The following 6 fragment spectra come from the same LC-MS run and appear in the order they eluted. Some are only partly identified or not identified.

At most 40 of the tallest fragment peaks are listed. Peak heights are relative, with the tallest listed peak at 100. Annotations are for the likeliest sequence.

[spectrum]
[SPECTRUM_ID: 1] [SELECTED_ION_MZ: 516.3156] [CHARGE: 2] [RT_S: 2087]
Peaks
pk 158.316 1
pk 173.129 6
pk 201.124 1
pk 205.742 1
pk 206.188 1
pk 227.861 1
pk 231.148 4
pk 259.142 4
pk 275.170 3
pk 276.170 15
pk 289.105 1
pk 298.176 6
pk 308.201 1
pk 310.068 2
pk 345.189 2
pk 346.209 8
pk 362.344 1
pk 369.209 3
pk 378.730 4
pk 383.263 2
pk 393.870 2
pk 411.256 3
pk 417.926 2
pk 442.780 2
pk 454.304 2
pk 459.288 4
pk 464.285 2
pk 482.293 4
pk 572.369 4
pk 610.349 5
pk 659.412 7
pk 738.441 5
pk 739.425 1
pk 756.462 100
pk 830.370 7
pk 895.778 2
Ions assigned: {"275.170": "y2", "346.209": "y3", "459.288": "y4", "572.369": "y5", "659.412": "y6", "756.462": "y7", "378.730": "y7(2+)", "442.780": "y8(2+)", "276.170": "b2", "738.441": "y7-H2O", "739.425": "y7-NH3", "259.142": "b2-NH3", "173.129": "int(SL-CO)", "201.124": "int(SL)", "298.176": "int(PSL)", "411.256": "int(PSLL)", "482.293": "int(PSLLA)"}
ID: FKPSLLAQK
Estimated confidence: confident, 99%
Could also be: none
Calculated mass: 1030.6175 Da
Precursor mass error: -0.8 ppm
Cleavage: one end was not made by the enzyme
Residues the ladder does not order: Q8-K9

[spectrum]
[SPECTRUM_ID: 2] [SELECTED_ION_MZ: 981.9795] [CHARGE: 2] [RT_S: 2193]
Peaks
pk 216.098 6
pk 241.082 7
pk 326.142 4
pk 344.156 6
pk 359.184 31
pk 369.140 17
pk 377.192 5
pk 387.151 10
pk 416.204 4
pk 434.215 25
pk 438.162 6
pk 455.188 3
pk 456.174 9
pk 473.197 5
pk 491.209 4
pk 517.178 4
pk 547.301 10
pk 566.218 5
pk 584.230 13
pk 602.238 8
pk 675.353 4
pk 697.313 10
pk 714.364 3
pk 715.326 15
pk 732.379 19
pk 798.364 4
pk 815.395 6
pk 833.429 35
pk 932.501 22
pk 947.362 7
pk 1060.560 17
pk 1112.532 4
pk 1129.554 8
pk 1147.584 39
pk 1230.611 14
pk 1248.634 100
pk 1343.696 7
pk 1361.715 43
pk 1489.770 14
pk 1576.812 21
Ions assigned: {"377.192": "y2", "434.215": "y3", "547.301": "y4", "675.353": "y5", "732.379": "y6", "833.429": "y7", "932.501": "y8", "1060.560": "y9", "1147.584": "y10", "1248.634": "y11", "1361.715": "y12", "1489.770": "y13", "1576.812": "y14", "387.151": "b3", "602.238": "b5", "715.326": "b6", "359.184": "y2-H2O", "416.204": "y3-H2O", "1230.611": "y11-H2O", "1343.696": "y12-H2O", "241.082": "b2-H2O", "369.140": "b3-H2O", "456.174": "b4-H2O", "584.230": "b5-H2O", "697.313": "b6-H2O", "798.364": "b7-H2O", "1112.532": "b10-H2O", "216.098": "int(QS)", "344.156": "int(QSQ)", "473.197": "int(EQSQ)"}
ID: EEQSQITSQVTGQIGW(+15.99)R
Estimated confidence: likely, 75%
Could also be: none

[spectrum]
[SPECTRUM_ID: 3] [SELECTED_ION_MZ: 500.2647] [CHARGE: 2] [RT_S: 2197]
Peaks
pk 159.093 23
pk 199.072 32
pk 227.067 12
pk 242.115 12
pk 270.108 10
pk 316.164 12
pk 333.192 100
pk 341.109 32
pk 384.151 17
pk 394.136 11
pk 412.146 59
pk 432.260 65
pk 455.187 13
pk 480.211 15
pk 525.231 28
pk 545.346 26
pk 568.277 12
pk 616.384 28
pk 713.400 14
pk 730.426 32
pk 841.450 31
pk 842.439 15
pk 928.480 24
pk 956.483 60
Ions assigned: {"333.192": "y2", "432.260": "y3", "545.346": "y4", "616.384": "y5", "730.426": "y6", "841.450": "y7", "928.480": "y8", "270.108": "b3", "384.151": "b4", "455.187": "b5", "568.277": "b6", "316.164": "y2-NH3", "713.400": "y6-NH3", "242.115": "a3", "199.072": "int(SE(-18.01))", "159.093": "imm. W"}
ID: ASE(-18.01)NAIVWK
Estimated confidence: possible, 45%
Could also be: AS(-18.01)ENAIVWK (possible, 45%)

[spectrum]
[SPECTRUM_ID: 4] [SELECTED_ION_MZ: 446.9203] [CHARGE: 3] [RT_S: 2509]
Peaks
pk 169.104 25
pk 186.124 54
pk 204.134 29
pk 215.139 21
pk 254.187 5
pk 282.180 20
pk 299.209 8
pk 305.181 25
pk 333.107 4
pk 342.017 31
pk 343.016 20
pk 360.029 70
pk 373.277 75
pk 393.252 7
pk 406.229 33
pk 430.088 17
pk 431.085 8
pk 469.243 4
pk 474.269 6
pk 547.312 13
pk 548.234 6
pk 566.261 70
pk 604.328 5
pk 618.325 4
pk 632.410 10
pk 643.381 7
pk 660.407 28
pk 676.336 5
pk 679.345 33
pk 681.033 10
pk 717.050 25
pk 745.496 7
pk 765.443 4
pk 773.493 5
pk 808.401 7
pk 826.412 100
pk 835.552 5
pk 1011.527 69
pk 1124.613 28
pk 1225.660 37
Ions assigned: {"204.134": "y2", "305.181": "y3", "406.229": "y4", "566.261": "y5", "679.345": "y6", "826.412": "y7", "1011.527": "y8", "1124.613": "y9", "1225.660": "y10", "215.139": "b2", "660.407": "b5", "773.493": "b6", "186.124": "y2-H2O", "808.401": "y7-H2O", "604.328": "y10-H2O(2+)", "643.381": "b5-NH3", "632.410": "a5", "745.496": "a6", "299.209": "int(LK(+57.02))"}
ID: LTLK(+57.02)FIC(+57.02)TTGK
Estimated confidence: probable, 90%
Could also be: none
Calculated mass: 1337.7377 Da
Precursor mass error: +1.0 ppm
Residues the ladder does not order: G10-K11

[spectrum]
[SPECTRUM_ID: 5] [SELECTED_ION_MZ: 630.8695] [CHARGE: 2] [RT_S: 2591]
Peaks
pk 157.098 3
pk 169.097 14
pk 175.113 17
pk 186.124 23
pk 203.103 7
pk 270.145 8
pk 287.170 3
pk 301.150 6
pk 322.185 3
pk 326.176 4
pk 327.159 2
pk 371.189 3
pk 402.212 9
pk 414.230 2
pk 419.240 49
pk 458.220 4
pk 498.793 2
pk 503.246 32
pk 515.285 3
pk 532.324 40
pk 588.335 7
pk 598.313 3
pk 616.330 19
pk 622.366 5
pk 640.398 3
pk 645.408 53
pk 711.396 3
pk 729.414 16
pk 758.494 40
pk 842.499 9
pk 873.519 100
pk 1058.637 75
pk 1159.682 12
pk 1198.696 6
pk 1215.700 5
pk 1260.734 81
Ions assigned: {"322.185": "y2", "419.240": "y3", "532.324": "y4", "645.408": "y5", "758.494": "y6", "873.519": "y7", "1058.637": "y8", "1159.682": "y9", "203.103": "b2", "503.246": "b4", "616.330": "b5", "729.414": "b6", "842.499": "b7", "402.212": "y3-NH3", "371.189": "b3-NH3", "588.335": "a5", "1260.734": "precursor", "287.170": "int(TK(+57.02))", "301.150": "int(K(+57.02)D)", "515.285": "int(TK(+57.02)DI)"}
ID: TTK(+57.02)DIILPFR
Estimated confidence: likely, 75%
Could also be: none

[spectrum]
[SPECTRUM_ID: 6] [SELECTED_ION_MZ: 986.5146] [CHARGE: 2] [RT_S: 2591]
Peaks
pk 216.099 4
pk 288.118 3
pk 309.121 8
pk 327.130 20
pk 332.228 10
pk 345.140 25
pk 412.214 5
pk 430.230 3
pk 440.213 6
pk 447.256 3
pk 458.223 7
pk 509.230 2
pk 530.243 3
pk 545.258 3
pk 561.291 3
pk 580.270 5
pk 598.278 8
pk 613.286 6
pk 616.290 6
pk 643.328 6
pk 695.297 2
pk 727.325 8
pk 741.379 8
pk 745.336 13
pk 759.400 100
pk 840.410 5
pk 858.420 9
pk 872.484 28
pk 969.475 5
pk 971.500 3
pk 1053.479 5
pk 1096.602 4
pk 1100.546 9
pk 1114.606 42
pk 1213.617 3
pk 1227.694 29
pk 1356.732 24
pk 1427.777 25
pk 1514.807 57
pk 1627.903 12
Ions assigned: {"332.228": "y2", "447.256": "y3", "759.400": "y6", "872.484": "y7", "1114.606": "y9", "1227.694": "y10", "1356.732": "y11", "1427.777": "y12", "1514.807": "y13", "1627.903": "y14", "345.140": "b3", "458.223": "b4", "545.258": "b5", "616.290": "b6", "745.336": "b7", "858.420": "b8", "1100.546": "b10", "1213.617": "b11", "430.230": "y3-NH3", "1096.602": "y9-H2O", "327.130": "b3-H2O", "440.213": "b4-H2O", "598.278": "b6-H2O", "727.325": "b7-H2O", "840.410": "b8-H2O", "216.099": "int(SQ)", "288.118": "int(SAE)"}
ID: ESQISAEIELLPTNDK(+57.02)K
Estimated confidence: likely, 70%
Could also be: none

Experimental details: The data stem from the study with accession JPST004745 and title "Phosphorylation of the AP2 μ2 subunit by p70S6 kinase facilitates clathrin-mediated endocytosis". Sampled organism(s): Rattus rattus. The study asks whether p70S6 kinase phosphorylates the μ2 subunit (Ap2m1) of the endocytic adaptor complex AP2. Digestion: trypsin. The measurements were made on LTQ Orbitrap Elite.